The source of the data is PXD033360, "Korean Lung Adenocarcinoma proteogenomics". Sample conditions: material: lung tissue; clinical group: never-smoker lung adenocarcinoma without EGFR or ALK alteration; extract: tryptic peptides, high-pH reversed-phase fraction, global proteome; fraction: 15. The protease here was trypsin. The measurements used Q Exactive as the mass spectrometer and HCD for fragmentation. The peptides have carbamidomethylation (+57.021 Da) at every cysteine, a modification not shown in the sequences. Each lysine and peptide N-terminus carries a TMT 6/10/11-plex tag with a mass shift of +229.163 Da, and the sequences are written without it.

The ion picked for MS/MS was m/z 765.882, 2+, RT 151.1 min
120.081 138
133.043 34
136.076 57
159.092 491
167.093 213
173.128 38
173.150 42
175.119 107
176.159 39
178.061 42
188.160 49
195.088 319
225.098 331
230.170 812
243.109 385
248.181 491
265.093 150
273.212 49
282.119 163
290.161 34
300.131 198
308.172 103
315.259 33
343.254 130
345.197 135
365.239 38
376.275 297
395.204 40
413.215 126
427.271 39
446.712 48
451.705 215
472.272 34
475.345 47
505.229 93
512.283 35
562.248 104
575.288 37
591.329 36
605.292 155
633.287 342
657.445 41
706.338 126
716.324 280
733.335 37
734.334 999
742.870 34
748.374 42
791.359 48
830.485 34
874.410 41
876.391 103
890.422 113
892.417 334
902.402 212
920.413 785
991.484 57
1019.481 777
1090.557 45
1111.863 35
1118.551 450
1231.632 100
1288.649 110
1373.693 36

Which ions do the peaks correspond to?
  243.109 y2
  300.131 y3
  413.215 y4
  512.283 y5
  345.197 b1
  505.229 b2
  562.248 b3
  633.287 b4
  734.334 b5
  920.413 b6
  1019.481 b7
  1118.551 b8
  1231.632 b9
  1288.649 b10
  225.098 y2-H2O
  282.119 y3-H2O
  395.204 y4-H2O
  716.324 b5-H2O
  902.402 b6-H2O
  605.292 a4
  706.338 a5
  892.417 a6
  991.484 a7
  1090.557 a8
  167.093 GH-CO internal
  195.088 GH internal
  308.172 LGH internal
  133.043 imm. C(cam)
  159.092 imm. W
  230.170 tag ion

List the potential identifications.
DCGATWVVLGHS
Reliability: secure
Other possibilities: none